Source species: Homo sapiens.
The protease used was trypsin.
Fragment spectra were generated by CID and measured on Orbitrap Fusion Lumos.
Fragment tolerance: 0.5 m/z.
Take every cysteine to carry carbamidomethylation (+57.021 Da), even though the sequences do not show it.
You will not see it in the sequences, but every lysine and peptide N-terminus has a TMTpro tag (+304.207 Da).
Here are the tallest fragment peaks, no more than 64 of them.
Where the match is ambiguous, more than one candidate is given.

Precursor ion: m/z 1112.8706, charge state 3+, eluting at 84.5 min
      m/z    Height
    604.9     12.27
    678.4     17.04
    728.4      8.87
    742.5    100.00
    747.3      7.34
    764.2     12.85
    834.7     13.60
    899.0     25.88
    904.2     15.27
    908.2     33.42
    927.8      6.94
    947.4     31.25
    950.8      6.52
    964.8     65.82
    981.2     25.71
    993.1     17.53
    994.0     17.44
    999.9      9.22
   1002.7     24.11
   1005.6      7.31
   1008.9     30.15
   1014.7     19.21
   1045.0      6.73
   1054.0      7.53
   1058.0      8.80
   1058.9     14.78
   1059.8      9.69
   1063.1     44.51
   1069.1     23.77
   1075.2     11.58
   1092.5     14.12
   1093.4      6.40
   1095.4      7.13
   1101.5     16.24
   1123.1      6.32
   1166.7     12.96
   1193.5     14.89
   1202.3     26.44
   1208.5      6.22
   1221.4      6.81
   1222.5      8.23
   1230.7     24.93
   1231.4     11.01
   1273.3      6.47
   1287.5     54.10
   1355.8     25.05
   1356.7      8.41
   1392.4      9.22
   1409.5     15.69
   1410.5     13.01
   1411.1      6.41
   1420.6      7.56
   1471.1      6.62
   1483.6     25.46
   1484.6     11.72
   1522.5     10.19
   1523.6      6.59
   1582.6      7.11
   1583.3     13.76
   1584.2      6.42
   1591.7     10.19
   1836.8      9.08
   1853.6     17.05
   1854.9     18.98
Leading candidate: FRCPETLFQPSFIGMESAGIHETTYN
ID confidence: near certain, 99%
Modifications: only the fixed ones; Mass error: -0.5 ppm; Explained intensity: 66%; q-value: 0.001; Peptide ends: one end was not made by the enzyme; Order not shown by the fragments: F1-T6, P10-F12
Ion assignments: 764.2 y6 | 1005.6 y9 | 1092.5 y10 | 1221.4 y11 | 1409.5 y13 | 1522.5 y14 | 1853.6 y17 | 927.8 y17 2+ | 1095.4 b6 | 1208.5 b7 | 604.9 b7 2+ | 678.4 b8 2+ | 1483.6 b9 | 742.5 b9 2+ | 908.2 b12 2+ | 964.8 b13 2+ | 993.1 b14 2+ | 1058.9 b15 2+ | 1123.1 b16 2+ | 1166.7 b17 2+ | 1202.3 b18 2+ | 1230.7 b19 2+ | 1287.5 b20 2+ | 904.2 b21 3+ | 1420.6 b22 2+ | 947.4 b22 3+ | 1471.1 b23 2+ | 1014.7 b24 3+ | 1069.1 b25 3+ | 747.3 y6-NH3 | 1392.4 y13-NH3 | 1411.1 b22-H2O 2+ | 1193.5 b18-NH3 2+ or b18-H2O 2+ | 1355.8 b21 2+ or b8 | 1093.4 y10 13C | 1410.5 y13 13C | 1484.6 b9 13C | 1523.6 y14 13C